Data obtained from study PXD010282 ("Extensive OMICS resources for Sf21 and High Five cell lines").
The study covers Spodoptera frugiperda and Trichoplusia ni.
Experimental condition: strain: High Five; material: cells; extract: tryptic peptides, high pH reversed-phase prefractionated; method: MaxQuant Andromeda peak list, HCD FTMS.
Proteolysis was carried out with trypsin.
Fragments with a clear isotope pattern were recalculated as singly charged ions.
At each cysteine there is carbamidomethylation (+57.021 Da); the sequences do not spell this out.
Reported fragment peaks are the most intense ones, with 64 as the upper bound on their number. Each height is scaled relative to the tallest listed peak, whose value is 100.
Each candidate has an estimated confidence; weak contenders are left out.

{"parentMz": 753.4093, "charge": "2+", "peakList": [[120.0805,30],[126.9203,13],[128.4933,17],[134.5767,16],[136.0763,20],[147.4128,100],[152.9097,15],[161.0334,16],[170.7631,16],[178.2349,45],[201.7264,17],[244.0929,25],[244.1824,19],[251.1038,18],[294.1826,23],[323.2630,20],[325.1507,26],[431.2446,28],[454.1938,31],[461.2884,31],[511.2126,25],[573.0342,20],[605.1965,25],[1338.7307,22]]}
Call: [Gln->pyro-Glu]-QVNEGQIPLLHFK
Confidence: 0.90
Mods: cyclisation to pyroglutamate on the N-terminus; Monoisotopic mass: 1504.8038 Da; Explained intensity: 31%; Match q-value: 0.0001; Source protein: BRCA2-interacting transcriptional repressor EMSY (LOC113493186, A0A7E5VEX5); Protein positions: 560-572; Protein's organism: Trichoplusia ni; Stretches of unproven order: Q1-N3, Q6-L10, F12-K13
Marked peaks: 120.0805 F immonium | 294.1826 y2 | 325.1507 b3 | 431.2446 y3 | 454.1938 b4 | 461.2884 int(PLLH) | 511.2126 b5